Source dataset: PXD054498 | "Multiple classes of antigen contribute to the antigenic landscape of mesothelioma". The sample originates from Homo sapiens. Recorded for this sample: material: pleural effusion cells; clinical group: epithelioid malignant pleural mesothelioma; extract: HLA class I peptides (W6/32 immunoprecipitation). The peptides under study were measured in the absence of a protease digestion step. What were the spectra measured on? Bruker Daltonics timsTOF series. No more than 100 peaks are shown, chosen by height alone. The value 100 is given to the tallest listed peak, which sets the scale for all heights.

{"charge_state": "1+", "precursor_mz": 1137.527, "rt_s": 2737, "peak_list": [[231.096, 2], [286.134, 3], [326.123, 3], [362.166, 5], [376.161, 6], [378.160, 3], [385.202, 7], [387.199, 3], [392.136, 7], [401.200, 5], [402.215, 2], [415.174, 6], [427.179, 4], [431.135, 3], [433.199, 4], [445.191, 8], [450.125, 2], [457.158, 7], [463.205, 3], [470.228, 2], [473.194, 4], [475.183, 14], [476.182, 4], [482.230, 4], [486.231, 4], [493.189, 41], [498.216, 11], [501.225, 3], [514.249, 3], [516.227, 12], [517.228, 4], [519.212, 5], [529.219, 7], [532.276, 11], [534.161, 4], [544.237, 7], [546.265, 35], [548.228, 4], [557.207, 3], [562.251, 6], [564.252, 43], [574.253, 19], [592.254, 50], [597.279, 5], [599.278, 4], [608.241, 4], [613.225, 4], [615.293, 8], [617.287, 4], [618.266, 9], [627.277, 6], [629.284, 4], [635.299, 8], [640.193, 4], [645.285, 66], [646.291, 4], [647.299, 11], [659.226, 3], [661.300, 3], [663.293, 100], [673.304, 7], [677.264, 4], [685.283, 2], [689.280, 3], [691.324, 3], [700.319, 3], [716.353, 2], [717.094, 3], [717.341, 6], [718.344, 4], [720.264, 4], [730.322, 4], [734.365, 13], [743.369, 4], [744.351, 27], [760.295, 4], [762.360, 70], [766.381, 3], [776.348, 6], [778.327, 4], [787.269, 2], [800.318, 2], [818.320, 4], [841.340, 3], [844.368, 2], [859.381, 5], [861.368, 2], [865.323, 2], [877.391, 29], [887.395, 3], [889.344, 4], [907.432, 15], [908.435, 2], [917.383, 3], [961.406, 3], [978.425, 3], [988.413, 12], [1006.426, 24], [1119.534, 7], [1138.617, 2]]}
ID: TEFDVAVDEL
Match probability: 99%
Molecular formula: C50H76N10O20 | Protein match: Hexokinase-2 (HK2, P52789) | Taxon: Homo sapiens | Observed mass: 1136.520 Da | Order not shown by the fragments: T1-E2
Interpreted peaks: [(376.161, "y3"), (546.265, "y5"), (907.432, "y8"), (231.096, "b2"), (378.160, "b3"), (493.189, "b4"), (592.254, "b5"), (663.293, "b6"), (762.360, "b7"), (877.391, "b8"), (1006.426, "b9"), (574.253, "b5-H2O"), (645.285, "b6-H2O"), (744.351, "b7-H2O"), (859.381, "b8-H2O"), (988.413, "b9-H2O"), (635.299, "a6"), (734.365, "a7"), (978.425, "a9"), (286.134, "int. DVA"), (362.166, "int. FDV"), (385.202, "int. DVAV"), (392.136, "int. EFD"), (415.174, "int. AVDE"), (433.199, "int. FDVA"), (646.291, "b6-H2O isotope"), (908.435, "y8 isotope")]